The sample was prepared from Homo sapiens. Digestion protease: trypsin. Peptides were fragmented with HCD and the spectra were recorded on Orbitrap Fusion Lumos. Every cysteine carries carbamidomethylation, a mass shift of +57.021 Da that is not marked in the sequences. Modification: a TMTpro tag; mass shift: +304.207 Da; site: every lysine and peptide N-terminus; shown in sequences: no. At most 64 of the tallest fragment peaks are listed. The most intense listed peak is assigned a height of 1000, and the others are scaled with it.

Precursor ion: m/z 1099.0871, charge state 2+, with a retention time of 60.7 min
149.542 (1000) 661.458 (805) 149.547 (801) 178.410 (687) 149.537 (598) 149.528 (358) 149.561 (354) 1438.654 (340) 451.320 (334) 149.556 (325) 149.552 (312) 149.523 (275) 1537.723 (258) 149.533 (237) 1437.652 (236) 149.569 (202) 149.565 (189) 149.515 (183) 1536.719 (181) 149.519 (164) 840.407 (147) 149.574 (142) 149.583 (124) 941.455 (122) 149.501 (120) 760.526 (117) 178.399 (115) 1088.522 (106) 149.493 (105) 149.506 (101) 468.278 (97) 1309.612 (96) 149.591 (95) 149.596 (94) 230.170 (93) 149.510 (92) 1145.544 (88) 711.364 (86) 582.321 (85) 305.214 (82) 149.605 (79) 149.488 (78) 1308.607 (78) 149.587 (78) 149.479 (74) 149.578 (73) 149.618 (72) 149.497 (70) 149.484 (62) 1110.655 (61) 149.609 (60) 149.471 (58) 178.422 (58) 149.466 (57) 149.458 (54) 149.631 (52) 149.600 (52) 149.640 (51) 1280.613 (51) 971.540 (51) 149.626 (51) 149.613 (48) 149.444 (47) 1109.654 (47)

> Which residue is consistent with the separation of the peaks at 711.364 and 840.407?
Subtraction gives 129.043, which matches the residue mass of glutamate (E) (129.043).

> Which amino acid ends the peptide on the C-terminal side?
K = lysine.

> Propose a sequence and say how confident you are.
YNEETFGYEVPIK [confident]

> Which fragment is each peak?
305.214: tag ion; 451.320: y1; 468.278: b1; 582.321: b2; 661.458: y3; 711.364: b3; 760.526: y4; 840.407: b4; 941.455: b5; 1088.522: b6; 1109.654: y7; 1110.655: y7 M+1; 1145.544: b7; 1280.613: a8; 1308.607: b8; 1309.612: b8 M+1; 1437.652: b9; 1438.654: b9 M+1; 1536.719: b10; 1537.723: b10 M+1

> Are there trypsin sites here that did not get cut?
No missed cleavages.